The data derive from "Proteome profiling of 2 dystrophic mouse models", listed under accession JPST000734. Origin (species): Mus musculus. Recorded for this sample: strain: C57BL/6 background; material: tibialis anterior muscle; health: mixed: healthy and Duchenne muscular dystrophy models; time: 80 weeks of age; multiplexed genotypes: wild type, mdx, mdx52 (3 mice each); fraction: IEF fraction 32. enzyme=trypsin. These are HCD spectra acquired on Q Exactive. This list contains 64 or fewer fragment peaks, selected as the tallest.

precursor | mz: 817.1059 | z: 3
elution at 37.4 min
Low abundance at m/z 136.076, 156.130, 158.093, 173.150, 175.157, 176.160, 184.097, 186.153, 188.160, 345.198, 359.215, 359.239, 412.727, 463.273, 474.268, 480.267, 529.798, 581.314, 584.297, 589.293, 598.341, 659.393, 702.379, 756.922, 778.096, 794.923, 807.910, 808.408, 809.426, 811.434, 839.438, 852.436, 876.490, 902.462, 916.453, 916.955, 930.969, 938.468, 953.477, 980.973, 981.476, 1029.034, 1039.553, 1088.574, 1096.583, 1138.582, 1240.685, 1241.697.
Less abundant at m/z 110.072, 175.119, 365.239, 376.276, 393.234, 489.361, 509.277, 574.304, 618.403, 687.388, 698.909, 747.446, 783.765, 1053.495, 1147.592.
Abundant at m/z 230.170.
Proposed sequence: (+229.16)-YSTK(+100.02)EDK(+229.16)YEEEIK(+229.16) - very likely, 90%
PTMs: a TMT 6/10/11-plex tag on the N-terminus, succinylation on K4, a TMT 6/10/11-plex tag on K7 and a TMT 6/10/11-plex tag on K13
Formula: C101[13C]12H176N19[15N]3O37
Precursor mass error: +3.2 ppm
Explained intensity: 53%
Protein match: Tropomyosin beta chain (Tpm2, P58774)
Neutral mass: 2448.296 Da
Matched peaks:
y(1) 376.276
y(2) 489.361
y(3) 618.403
y(4) 747.446
y(5) 876.490
y(6) 1039.553
y(7)++ 698.909
y(12)++ 1029.034
b(1) 393.234
b(2) 480.267
b(3) 581.314
b(4) 809.426
b(5) 938.468
b(6) 1053.495
b(10)++ 916.453
b(11)++ 980.973
a(1) 365.239
precursor-NH3+++ 811.434
imm(Y) 136.076
cleaved tag 230.170
b(10)++ M+1 916.955
b(11)++ M+1 981.476